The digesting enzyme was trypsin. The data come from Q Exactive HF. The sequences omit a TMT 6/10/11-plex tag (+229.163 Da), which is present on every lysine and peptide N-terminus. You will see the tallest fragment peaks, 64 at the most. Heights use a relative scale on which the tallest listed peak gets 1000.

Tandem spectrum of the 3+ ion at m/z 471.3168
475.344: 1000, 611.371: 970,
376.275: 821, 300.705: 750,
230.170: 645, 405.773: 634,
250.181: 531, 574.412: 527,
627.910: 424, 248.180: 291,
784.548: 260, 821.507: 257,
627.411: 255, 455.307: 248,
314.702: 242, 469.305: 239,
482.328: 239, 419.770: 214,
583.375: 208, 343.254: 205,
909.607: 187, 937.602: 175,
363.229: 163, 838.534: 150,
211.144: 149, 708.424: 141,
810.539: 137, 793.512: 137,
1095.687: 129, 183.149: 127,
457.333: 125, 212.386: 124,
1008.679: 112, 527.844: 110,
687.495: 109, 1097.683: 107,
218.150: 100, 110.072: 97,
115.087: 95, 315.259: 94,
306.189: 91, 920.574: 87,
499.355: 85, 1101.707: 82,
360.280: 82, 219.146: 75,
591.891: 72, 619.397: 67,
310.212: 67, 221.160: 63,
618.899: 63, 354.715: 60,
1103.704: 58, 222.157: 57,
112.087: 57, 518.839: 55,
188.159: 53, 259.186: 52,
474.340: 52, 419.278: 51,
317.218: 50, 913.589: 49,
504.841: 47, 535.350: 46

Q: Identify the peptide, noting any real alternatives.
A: LREPLVVK (confidence 99%)

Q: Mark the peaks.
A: imm(R-NH3) 112.09, int PL-CO 183.15, int PL 211.14, whole tag 230.17, b2 2+ 250.18, b3-NH3 2+ 306.19, int PLV 310.21, b3 2+ 314.70, a1 315.26, b1 343.25, b4-NH3 2+ 354.72, b4 2+ 363.23, y1 376.28, b5 2+ 419.77, y2-H2O 457.33, b6 2+ 469.31, y2 475.34, b2-NH3 482.33, b2 499.36, b7 2+ 518.84, y7 2+ 535.35, y3 574.41, b3-NH3 611.37, y4 687.50, b4-NH3 708.42, y5 784.55, a5 810.54, b5-NH3 821.51, b5 838.53, a6 909.61, y6 913.59, b6-NH3 920.57, b6 937.60

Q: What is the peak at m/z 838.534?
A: That's b5 at m/z 838.534, in other words the first 5 residues (LREPL), charge 1+.

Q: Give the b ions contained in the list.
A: b1, b2, b3, b4, b5, b6 and b7.